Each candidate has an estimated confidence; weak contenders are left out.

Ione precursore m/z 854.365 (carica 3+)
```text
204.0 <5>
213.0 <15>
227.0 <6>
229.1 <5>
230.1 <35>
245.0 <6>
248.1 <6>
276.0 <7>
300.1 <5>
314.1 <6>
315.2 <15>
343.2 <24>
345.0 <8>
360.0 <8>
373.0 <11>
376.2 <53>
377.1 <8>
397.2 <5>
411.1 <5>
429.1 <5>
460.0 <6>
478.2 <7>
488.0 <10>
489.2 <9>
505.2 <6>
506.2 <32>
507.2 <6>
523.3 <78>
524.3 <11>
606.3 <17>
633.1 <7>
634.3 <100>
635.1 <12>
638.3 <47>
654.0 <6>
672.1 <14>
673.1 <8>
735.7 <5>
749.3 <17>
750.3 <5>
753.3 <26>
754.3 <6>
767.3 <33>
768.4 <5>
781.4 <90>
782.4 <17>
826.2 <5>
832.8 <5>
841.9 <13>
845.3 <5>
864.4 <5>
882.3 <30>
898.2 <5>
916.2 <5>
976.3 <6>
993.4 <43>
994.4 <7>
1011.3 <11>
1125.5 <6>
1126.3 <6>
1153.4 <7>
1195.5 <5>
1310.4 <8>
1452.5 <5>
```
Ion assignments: 376.2 = y(1) +K[+229.1629], 523.3 = y(2) +F, 638.3 = y(3) +D, 767.3 = y(4) +E, 882.3 = y(5) +D, 1011.3 = y(6) +E, 343.2 = b(1) +[+229.1629]-I, 506.2 = b(2) +Y, 634.3 = b(3) +Q, 781.4 = b(4) +F, 993.4 = b(6) +PD, 1153.4 = b(7) +C[+57.0215], 505.2 = y(2)-H2O, 749.3 = y(4)-H2O, 864.4 = y(5)-H2O, 1195.5 = y(8)-H3PO4, 1310.4 = y(9)-H3PO4, 735.7 = y(10)-H3PO4++, 841.9 = y(12)-H3PO4++, 1452.5 = b(10)-H3PO4, 315.2 = a(1), 478.2 = a(2), 606.3 = a(3), 753.3 = a(4), 1125.5 = a(7), 377.1 = y(1) 13C, 507.2 = b(2) 13C, 524.3 = y(2) 13C, 635.1 = b(3) 13C, 768.4 = y(4) 13C, 782.4 = b(4) 13C
Assignment: [+229.1629]-IYQFPDC[+57.0215]DS[+79.9663]DEDEDFK[+229.1629], probability 99%
Modifications: a TMT 6/10/11-plex tag on the N-terminus, carbamidomethylation on C7, phosphorylation on S9 and a TMT 6/10/11-plex tag on K16
Bond coverage: 12 of 15
Protein match: Septin-4 (SEPTIN4, O43236)
Position in protein: 317-332
Neutral mass: 2560.073 Da

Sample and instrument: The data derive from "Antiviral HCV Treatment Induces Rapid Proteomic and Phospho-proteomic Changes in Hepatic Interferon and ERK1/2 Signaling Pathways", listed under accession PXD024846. Species sampled: Homo sapiens. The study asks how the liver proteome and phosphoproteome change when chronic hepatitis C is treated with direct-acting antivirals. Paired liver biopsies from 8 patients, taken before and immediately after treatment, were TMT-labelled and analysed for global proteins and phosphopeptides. Sample details: material: liver biopsy; clinical group: chronic hepatitis C virus infection; treatment: before and after direct-acting antiviral therapy mixed in TMT plex. These spectra were measured on Orbitrap Fusion. Low-resolution MS/MS; allow 0.5 m/z on fragment masses.